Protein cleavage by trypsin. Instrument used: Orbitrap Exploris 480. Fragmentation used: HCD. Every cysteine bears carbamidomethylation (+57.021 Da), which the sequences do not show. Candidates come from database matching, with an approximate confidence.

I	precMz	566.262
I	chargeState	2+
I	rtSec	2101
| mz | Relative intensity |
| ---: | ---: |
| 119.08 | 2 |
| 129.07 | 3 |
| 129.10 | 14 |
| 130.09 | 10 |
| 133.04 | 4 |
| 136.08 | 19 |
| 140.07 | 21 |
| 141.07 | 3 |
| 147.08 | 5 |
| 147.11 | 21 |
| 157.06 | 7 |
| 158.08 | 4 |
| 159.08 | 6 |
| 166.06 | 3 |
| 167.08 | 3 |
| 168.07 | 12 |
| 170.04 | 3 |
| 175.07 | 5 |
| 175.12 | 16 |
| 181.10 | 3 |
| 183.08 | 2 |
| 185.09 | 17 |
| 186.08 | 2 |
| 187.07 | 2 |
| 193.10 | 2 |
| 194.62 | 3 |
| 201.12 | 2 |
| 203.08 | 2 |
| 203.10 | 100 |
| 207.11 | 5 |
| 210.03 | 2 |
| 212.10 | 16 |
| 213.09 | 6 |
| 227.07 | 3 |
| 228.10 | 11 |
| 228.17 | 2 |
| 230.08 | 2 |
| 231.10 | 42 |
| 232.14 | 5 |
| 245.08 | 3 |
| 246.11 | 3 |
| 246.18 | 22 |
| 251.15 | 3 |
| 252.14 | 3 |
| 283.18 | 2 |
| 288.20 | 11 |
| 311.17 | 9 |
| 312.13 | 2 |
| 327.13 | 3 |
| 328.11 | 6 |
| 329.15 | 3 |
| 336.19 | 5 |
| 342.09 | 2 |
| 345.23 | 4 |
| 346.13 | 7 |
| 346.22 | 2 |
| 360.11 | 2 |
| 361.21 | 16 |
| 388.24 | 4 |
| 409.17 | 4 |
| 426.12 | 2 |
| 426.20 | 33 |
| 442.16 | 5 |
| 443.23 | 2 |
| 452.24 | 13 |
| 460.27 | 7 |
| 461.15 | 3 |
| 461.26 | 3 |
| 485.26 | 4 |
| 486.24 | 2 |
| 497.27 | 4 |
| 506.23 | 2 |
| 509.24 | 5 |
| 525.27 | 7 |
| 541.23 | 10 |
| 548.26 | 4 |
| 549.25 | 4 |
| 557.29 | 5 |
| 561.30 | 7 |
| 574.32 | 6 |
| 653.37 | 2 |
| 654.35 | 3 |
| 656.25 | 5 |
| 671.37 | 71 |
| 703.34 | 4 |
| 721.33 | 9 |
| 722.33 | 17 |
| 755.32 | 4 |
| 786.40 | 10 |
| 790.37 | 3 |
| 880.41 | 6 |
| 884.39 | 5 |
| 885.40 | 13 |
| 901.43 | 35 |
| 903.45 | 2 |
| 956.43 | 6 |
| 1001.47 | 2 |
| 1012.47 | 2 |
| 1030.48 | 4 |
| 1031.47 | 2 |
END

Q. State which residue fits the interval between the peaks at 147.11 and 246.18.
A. The two peaks differ by 99.07; this matches valine (V), residue mass 99.07.

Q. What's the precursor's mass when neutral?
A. By the relation M = (m/z − 1.00728) × 2, M is 1130.509 Da.

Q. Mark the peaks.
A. y(1) 147.11, y(2) 246.18, y(3) 361.21, y(4) 460.27, y(5) 574.32, y(6) 671.37, y(6) 2+ 336.19, y(7) 786.40, y(8) 901.43, b(2) 231.10, b(3) 346.13, b(4) 461.15, y(1)-H2O 129.10, y(1)-NH3 130.09, y(2)-H2O 228.17, y(6)-H2O 653.37, y(6)-NH3 654.35, b(2)-H2O 213.09, b(3)-H2O 328.11, a(2) 203.10, internal-PN 212.10, internal-ED-H2O 227.07, internal-ED 245.08, internal-PNV 311.17, internal-DPN 327.13, internal-EDD-H2O 342.09, internal-EDD 360.11, internal-DPNV 426.20, internal-DDPN 442.16, internal-PNVDV 525.27

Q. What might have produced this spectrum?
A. TEDDPNVDVK (firm)
Probable co-eluting peptide: SSAYCTDVAR/2 at m/z 565.25, with b(2) 175.07, y(1) 175.12, b(3) 246.11, y(3) 345.23, b(4) 409.17, y(5) 561.30, y(6) 721.33, y(7) 884.39